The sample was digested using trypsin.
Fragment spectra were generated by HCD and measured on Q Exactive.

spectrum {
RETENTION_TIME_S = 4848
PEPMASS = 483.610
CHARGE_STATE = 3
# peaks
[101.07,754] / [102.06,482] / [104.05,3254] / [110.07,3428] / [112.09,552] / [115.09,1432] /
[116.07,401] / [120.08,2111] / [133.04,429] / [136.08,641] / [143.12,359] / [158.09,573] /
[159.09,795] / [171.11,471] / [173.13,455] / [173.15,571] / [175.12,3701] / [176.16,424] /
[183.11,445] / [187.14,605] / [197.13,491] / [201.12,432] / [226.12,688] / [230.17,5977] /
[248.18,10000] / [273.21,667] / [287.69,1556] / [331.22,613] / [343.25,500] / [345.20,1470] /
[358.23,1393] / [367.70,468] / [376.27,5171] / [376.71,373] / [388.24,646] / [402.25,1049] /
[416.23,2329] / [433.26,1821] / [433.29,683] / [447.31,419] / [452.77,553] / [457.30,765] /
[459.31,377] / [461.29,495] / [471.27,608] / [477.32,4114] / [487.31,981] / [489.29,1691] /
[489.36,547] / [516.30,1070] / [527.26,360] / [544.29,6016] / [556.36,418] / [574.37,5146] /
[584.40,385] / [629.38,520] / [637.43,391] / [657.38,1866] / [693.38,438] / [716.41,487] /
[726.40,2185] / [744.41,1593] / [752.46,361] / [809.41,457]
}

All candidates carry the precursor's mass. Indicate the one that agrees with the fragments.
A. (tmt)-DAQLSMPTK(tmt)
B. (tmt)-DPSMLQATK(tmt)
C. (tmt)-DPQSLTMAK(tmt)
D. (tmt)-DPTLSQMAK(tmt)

A - (tmt)-DAQLSMPTK(tmt). Matched b and y ions stand at 9 for A, 3 for B, 3 for C and 3 for D.

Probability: 0.99
Peak labels: 101.07 (imm Q), 104.05 (imm M), 173.13 (int LS-CO), 183.11 (int LS-H2O), 201.12 (int LS), 230.17 (whole tag), 287.69 (y3 2+), 345.20 (b1), 376.27 (y1), 388.24 (a2), 416.23 (b2), 459.31 (y2-H2O), 477.32 (y2), 516.30 (a3), 527.26 (b3-NH3), 544.29 (b3), 556.36 (y3-H2O), 574.37 (y3), 629.38 (a4), 657.38 (b4), 716.41 (a5), 726.40 (b5-H2O), 744.41 (b5)